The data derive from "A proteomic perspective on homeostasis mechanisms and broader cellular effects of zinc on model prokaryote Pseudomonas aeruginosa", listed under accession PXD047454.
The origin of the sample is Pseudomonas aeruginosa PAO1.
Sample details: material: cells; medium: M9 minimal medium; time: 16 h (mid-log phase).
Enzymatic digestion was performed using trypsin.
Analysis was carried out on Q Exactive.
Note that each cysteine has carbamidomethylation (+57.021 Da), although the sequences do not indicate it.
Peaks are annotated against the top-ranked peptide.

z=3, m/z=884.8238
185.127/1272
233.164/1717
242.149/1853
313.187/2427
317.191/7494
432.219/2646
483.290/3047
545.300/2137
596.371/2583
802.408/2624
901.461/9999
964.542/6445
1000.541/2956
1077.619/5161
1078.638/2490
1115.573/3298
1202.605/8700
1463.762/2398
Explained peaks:
317.191  y_3 +AAR
432.219  y_4 +D
545.300  y_5 +L
802.408  y_7 +QE
901.461  y_8 +V
1000.541  y_9 +V
1115.573  y_10 +D
1202.605  y_11 +S
185.127  b_2 +IA
242.149  b_3 +G
313.187  b_4 +A
483.290  b_6 +IG
596.371  b_7 +L
964.542  b_11
1077.619  b_12 +I
Proposed peptides:
1. IAGAIGLPAAEILFLSDVVQELDAAR	confident
Mods: none
Elemental formula: C120H198N30O37
Theoretical neutral mass: 2651.4534 Da
Explained intensity: 90%
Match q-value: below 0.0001
Protein match: Enolase-phosphatase E1 (mtnC, Q9I340)
Residues: 169-194
Organism: Pseudomonas aeruginosa
Residues whose order the peaks leave open: I1-A2, I5-G6, P8-E11, L13-L15, Q20-E21, A24-R26